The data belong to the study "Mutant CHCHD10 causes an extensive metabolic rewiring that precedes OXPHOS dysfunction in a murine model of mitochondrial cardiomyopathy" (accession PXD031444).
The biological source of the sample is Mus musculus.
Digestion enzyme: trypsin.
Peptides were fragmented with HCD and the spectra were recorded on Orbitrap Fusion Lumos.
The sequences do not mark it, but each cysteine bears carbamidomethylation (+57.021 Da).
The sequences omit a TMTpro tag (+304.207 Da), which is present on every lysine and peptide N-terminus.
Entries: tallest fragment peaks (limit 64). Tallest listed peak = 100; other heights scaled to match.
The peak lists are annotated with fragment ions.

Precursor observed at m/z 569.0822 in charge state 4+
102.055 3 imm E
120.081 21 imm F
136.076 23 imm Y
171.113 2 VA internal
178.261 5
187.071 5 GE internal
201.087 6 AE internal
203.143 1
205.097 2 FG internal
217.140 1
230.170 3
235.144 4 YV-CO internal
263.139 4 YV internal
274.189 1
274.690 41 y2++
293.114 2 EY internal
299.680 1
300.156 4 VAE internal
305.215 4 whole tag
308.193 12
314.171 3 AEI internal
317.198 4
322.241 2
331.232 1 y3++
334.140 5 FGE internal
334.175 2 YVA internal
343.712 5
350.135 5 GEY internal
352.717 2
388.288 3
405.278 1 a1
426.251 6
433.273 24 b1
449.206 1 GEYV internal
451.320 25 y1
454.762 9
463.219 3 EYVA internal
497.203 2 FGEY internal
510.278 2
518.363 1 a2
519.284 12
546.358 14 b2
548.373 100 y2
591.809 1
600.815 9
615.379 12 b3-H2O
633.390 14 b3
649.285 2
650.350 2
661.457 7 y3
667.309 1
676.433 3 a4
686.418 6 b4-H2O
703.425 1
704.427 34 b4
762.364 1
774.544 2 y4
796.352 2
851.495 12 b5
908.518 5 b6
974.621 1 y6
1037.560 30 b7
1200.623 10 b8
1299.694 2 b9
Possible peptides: {"QLSAFGEYVAEILPK": 0.99}
Formula: C94[13C]14H171N19[15N]4O29 | Intensity explained: 83% | Taxon: Mus musculus | Neutral mass: 2272.300 Da | Order taken from the database: A10-E11